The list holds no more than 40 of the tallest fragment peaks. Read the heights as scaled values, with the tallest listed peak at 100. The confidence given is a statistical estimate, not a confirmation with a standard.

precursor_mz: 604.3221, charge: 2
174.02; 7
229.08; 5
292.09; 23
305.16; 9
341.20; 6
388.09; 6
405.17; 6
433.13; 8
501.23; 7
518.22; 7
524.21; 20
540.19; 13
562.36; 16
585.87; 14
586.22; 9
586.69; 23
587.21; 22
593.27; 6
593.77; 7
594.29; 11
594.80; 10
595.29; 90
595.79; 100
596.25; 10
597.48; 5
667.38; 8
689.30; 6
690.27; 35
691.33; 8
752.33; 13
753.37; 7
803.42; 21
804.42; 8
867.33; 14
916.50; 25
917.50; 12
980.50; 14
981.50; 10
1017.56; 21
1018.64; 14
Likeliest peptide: KVLDDLTM(ox)TR, probability 0.99
PTMs: oxidation on M8
Chemical formula: C50H90N14O18S
Precursor mass error: +1.5 ppm
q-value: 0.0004
Residues the ladder does not order: D5-L6, T7-R10
Peak identities: b3 at 341.20 | y3-18 at 405.17 | y4 at 524.21 | y9^2+ at 540.19 | parent-18^2+ at 595.29 | b6-17 at 667.38 | y6 at 752.33 | y6 isotope at 753.37 | y7 at 867.33 | y8 at 980.50 | y8 isotope at 981.50

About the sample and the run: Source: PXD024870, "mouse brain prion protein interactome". Material from Mus musculus was analysed. Experimental condition: material: brain; genotype: wild type; treatment: formaldehyde perfusion crosslinking; extract: PrP co-immunoprecipitate (D18 antibody). Digestion was done with trypsin. Setup: Orbitrap Fusion ETD, CID. Fragment masses are of low resolution, good to about 0.5 m/z.